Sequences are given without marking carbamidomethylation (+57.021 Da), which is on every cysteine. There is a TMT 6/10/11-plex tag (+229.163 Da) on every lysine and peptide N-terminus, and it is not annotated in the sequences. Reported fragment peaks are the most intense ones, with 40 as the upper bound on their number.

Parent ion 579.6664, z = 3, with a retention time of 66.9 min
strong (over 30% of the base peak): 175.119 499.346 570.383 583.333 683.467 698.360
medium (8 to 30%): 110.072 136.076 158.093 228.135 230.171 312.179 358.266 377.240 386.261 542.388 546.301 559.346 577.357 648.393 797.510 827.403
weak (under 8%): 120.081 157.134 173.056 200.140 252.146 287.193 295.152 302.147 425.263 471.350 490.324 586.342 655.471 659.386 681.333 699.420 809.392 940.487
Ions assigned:
| m/z | ion |
|---|---|
| 175.119 | y1 |
| 312.179 | y2 |
| 425.263 | y3 |
| 583.333 | y5 |
| 698.360 | y6 |
| 827.403 | y7 |
| 940.487 | y8 |
| 287.193 | b1 |
| 386.261 | b2 |
| 499.346 | b3 |
| 570.383 | b4 |
| 683.467 | b5 |
| 797.510 | b6 |
| 158.093 | y1-NH3 |
| 295.152 | y2-NH3 |
| 681.333 | y6-NH3 |
| 809.392 | y7-H2O |
| 358.266 | a2 |
| 471.350 | a3 |
| 542.388 | a4 |
| 655.471 | a5 |
| 173.056 | int(DG) |
| 200.140 | int(LN-CO) |
| 228.135 | int(LN) |
| 110.072 | Imm-H |
| 230.171 | cleaved tag |
Suggested sequence: GVLALNLEDGTLHR
How sure: confident, 99%
Lower-ranked matches: n/a
Mods: only the fixed ones; Chemical formula: C73[13C]4H130N21[15N]O23; Calculated mass: 1735.9784 Da; Mass error: -0.6 ppm; Explained intensity: 80%; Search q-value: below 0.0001

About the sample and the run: Sample origin: Drosophila melanogaster. The digestion used trypsin. How were the ions fragmented? By HCD.